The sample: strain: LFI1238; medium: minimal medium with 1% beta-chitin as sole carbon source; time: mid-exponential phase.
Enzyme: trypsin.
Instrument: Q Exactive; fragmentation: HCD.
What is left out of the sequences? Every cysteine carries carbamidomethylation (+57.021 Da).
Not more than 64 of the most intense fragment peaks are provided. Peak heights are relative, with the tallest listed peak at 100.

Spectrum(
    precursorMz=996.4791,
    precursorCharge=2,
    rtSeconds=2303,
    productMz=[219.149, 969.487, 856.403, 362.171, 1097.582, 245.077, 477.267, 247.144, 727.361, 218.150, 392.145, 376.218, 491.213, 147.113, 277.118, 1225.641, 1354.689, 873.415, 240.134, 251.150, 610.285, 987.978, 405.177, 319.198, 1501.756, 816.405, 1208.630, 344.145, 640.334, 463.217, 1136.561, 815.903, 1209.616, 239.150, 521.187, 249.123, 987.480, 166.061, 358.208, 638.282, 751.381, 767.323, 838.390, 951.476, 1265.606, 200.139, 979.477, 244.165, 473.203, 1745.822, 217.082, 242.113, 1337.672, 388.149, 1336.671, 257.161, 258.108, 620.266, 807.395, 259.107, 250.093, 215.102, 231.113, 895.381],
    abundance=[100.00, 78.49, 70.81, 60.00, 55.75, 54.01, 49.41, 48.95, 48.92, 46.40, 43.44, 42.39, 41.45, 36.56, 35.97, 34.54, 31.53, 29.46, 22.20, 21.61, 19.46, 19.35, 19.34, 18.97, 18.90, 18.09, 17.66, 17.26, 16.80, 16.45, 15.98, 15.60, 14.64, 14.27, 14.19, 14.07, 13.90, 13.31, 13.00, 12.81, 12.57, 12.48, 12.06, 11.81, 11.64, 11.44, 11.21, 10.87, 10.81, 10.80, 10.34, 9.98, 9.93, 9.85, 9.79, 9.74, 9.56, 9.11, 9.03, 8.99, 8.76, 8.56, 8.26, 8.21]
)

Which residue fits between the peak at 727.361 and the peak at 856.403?
That is a gap of 129.042, so it matches glutamate (E) (residue mass 129.043).

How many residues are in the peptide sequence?
Number of residues: 17.

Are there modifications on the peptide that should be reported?
The answer is no.

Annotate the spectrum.
y1 +K at 147.113; y2 +A at 218.150; y3 +T at 319.198; y4 +G at 376.218; y5 +T at 477.267; y6 +Y at 640.334; y7 +S at 727.361; y8 +E at 856.403; y9 +I at 969.487; y10 +K at 1097.582; y11 +Q at 1225.641; y12 +E at 1354.689; y13 +F at 1501.756; y13^2+ at 751.381; y14^2+ +E at 815.903; y15 +D at 1745.822; y15^2+ at 873.415; b2 +FV at 247.144; b3 +D at 362.171; b4 +E at 491.213; b5 +F at 638.282; b6 +E at 767.323; b7 +Q at 895.381; b9 +KI at 1136.561; b10 +E at 1265.606; y2-18 at 200.139; y4-18 at 358.208; y8-18 at 838.390; y9-18 at 951.476; y12-18 at 1336.671; y14-17^2+ at 807.395; b4-18 at 473.203; b5-18 at 620.266; a2 at 219.149; a4 at 463.217; a5 at 610.285; precursor-18^2+ at 987.480; precursor-17^2+ at 987.978; internal-VD at 215.102; internal-ES at 217.082; internal-DE at 245.077; internal-EF-28 at 249.123; internal-QK at 257.161; internal-EQ at 258.108; internal-EF-18 at 259.107; internal-EF at 277.118; internal-VDE at 344.145; internal-DEF at 392.145; internal-FEQ at 405.177; internal-DEFE at 521.187; y14^2+ M+1 at 816.405; y12-18 M+1 at 1337.672

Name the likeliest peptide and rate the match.
FVDEFEQKIESYTGTAK, very strong, 99%

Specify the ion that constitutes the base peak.
m/z 219.149 is due to a2, that is, the first 2 residues (FV), charge 1+, minus CO.